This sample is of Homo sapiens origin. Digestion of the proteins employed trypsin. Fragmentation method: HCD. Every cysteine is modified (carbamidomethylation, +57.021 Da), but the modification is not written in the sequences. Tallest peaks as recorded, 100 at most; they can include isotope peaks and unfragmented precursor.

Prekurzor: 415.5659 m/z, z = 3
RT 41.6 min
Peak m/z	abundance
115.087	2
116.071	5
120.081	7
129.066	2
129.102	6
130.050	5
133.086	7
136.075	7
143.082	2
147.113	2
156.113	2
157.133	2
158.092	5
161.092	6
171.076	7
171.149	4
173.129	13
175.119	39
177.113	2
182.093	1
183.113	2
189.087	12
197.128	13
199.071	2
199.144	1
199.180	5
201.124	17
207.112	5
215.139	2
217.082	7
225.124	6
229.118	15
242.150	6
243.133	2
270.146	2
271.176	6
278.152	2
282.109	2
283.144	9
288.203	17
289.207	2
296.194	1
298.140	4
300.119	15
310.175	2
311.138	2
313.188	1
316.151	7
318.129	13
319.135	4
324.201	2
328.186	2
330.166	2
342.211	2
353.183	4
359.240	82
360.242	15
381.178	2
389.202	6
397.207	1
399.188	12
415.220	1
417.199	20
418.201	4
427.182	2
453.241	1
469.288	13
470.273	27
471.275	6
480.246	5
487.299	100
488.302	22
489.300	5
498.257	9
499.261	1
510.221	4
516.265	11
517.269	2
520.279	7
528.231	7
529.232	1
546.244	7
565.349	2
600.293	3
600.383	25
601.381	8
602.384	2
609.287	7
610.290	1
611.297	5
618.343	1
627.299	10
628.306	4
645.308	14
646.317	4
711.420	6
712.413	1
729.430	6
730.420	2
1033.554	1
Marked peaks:
y4	487.299
y3	359.240
y1	175.119
y4-NH3	470.273
y5	600.383
y4 13C	488.302
b4	417.199
y2	288.203
internal-EV-CO	201.124
b3-H2O	300.119
internal-EV	229.118
y3 13C	360.242
b6	645.308
b3	318.129
y4-H2O	469.288
b4-H2O	399.188
b2	189.087
b5	516.265
b6-H2O	627.299
b5-H2O	498.257
y5 13C	601.381
internal-SEV	316.151
b2-H2O	171.076
internal-SE	217.082
a2	161.092
y4-NH3 13C	471.275
a4	389.202
y2-NH3	271.176
y6	729.430
internal-IQ	242.150
y6-H2O	711.420
internal-EI-H2O	225.124
y1-NH3	158.092
internal-SEV-H2O	298.140
internal-VV-CO	171.149
b6-H2O 13C	628.306
b6 13C	646.317
b4 13C	418.201
b3 13C	319.135
b5 13C	517.269
internal-EI-CO	215.139
y3-NH3	342.211
y2 13C	289.207
internal-EI	243.133
y5 13C2	602.384
internal-EVV-H2O	310.175
internal-SE-H2O	199.071
internal-EVV	328.186
internal-VV	199.144
internal-IQA	313.188
internal-SEVV	415.220
b5-H2O 13C	499.261
Leading candidate: TSEVVEIQALR (firm)
Elemental formula: C53H93N15O19; Theoretical neutral mass: 1243.6772 Da; Intensity explained: 77%; Neutral mass: 1243.676 Da